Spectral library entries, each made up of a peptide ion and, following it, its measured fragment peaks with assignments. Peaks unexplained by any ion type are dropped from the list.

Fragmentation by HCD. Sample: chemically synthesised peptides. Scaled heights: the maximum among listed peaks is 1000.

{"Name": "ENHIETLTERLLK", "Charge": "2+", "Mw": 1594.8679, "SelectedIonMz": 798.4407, "moz": [110.071,129.102,147.113,251.150,260.197,363.140,381.152,476.224,494.235,529.381,605.266,623.276,659.843,668.844,676.898,716.382,724.327,725.387,725.890,733.920,759.471,789.437,789.937,872.555,973.609,1067.497,1102.647,1215.728,1449.780], "I": [25,93,53,27,38,69,178,39,132,56,33,68,26,85,225,58,25,184,188,107,64,768,1000,40,95,26,210,134,26], "label": ["imm. H","y1-H2O","y1","int. HI","y2","b3-H2O","b3","b4-H2O","b4","y4","b5-H2O","b5","b11-H2O++","b11++","y11++","b12-H2O++","b6","b12++","b12++ isotope","y12++","y6","prec-H2O++","prec-H2O++ isotope","y7","y8","b9","y9","y10","b12"]}
Assignment confidence: very strong

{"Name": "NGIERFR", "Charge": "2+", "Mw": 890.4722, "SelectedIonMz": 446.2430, "moz": [112.087,143.118,144.077,155.045,158.093,171.113,172.072,175.119,257.161,268.129,285.156,304.171,305.161,322.188,352.198,360.712,380.710,389.222,437.238,437.731,461.263,478.288,553.274,570.299,589.320,590.305,607.331,689.371,700.346,703.390,717.376,720.417,760.411,777.438], "I": [53,43,53,18,23,17,229,176,22,29,92,25,24,116,17,42,26,139,123,1000,118,35,22,84,14,486,65,53,16,79,48,15,128,28], "label": ["imm. R-NH3","int. GI-CO","a2","b2-NH3","y1-NH3","int. GI","b2","y1","a3","b3-NH3","b3","y4++","y2-NH3","y2","y5-NH3++","y5++","y6-NH3++","y6++","prec-H2O++","prec-NH3++","y3-NH3","y3","b5-NH3","b5","y4-H2O","y4-NH3","y4","a6","b6-NH3","y5-NH3","b6","y5","y6-NH3","y6"]}
Assignment confidence: very strong

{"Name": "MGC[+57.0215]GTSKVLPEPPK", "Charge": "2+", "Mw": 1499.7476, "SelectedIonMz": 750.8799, "moz": [129.102,133.043,147.113,226.154,244.165,323.206,341.218,349.099,489.156,567.311,576.837,656.850,680.396,685.361,722.291,741.882,779.467,821.365,907.561,916.438,934.447,994.593,1132.549,1142.533,1152.666,1160.543,1257.600], "I": [152,41,63,30,139,45,1000,63,44,211,39,176,137,151,32,267,93,135,38,39,371,69,30,34,86,640,45], "label": ["y1-H2O","imm. C(cam)","y1","y2-H2O","y2","y3-H2O","y3","b3","b5-H2O","y5","y11++","y12++","y6","y13++","b7","prec-H2O++","y7","b8","y8","b9-H2O","b9","y9","a11","b11-H2O","y11","b11","b12"]}
Assignment confidence: very strong